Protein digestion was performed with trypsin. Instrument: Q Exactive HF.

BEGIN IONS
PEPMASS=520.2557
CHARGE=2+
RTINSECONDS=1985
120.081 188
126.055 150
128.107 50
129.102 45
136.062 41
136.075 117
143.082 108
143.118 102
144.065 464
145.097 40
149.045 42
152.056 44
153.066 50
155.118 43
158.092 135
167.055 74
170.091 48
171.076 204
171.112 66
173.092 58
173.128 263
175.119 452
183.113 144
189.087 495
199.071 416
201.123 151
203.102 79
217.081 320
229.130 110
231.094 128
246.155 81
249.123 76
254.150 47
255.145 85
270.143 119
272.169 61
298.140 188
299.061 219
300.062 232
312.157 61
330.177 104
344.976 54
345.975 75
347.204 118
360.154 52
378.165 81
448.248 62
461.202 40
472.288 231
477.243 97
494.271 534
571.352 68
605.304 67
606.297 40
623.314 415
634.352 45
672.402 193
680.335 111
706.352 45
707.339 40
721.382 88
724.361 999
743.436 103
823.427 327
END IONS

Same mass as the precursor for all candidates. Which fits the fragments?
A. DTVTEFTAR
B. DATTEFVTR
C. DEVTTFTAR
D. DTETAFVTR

A (DTVTEFTAR).

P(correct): 99%
Peak identities:
  120.08 imm. F
  145.10 internal TA-28
  158.09 y1-17
  173.09 internal TA
  173.13 internal TV-28
  175.12 y1
  183.11 internal TV-18
  189.09 a2
  199.07 b2-18
  201.12 internal TV
  217.08 b2
  229.13 y2-17
  246.16 y2
  249.12 internal FT
  298.14 b3-18
  312.16 y5^2+
  330.18 y3-17
  347.20 y3
  360.15 internal TEF-18
  378.17 internal TEF
  477.24 y4-17
  494.27 y4
  605.30 y5-18
  623.31 y5
  706.35 y6-18
  707.34 y6-17
  724.36 y6
  823.43 y7